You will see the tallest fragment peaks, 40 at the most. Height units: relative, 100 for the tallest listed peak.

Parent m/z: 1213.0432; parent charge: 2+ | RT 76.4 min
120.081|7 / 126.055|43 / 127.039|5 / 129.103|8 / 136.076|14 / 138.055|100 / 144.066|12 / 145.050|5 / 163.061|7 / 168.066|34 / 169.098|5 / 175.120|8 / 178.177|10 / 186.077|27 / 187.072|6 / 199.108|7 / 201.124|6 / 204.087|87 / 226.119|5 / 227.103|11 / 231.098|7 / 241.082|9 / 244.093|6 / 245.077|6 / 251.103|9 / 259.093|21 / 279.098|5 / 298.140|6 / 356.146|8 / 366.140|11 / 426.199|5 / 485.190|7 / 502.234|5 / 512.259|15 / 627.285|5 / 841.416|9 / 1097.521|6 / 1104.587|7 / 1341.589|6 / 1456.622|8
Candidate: EEIPEEELN[+0.9840]EDVEEIDHAER (confidence 0.55); else EEIPEEELNEDVEEIDHAER with an M+1 precursor (confidence 0.35)
Interpreted peaks under the best match:
120.081|7 ? / 126.055|43 ? / 127.039|5 ? / 129.103|8 ? / 136.076|14 ? / 138.055|100 ? / 144.066|12 ? / 145.050|5 ? / 163.061|7 ? / 168.066|34 ? / 169.098|5 ? / 175.120|8 y1 / 178.177|10 ? / 186.077|27 ? / 187.072|6 ? / 199.108|7 ? / 201.124|6 ? / 204.087|87 ? / 226.119|5 ? / 227.103|11 ? / 231.098|7 a2 / 241.082|9 b2-H2O / 244.093|6 ? / 245.077|6 ? / 251.103|9 ? / 259.093|21 b2 / 279.098|5 ? / 298.140|6 ? / 356.146|8 ? / 366.140|11 ? / 426.199|5 ? / 485.190|7 ? / 502.234|5 ? / 512.259|15 y4 / 627.285|5 y5 / 841.416|9 ? / 1097.521|6 y9 / 1104.587|7 ? / 1341.589|6 y11 / 1456.622|8 y12

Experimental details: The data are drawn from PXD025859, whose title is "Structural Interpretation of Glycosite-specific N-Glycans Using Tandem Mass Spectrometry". Experimental condition: organism: Mus musculus; material: brain; treatment: sialidase. Proteolysis: trypsin. Tandem mass spectra were obtained on Orbitrap Fusion Lumos by means of HCD fragmentation.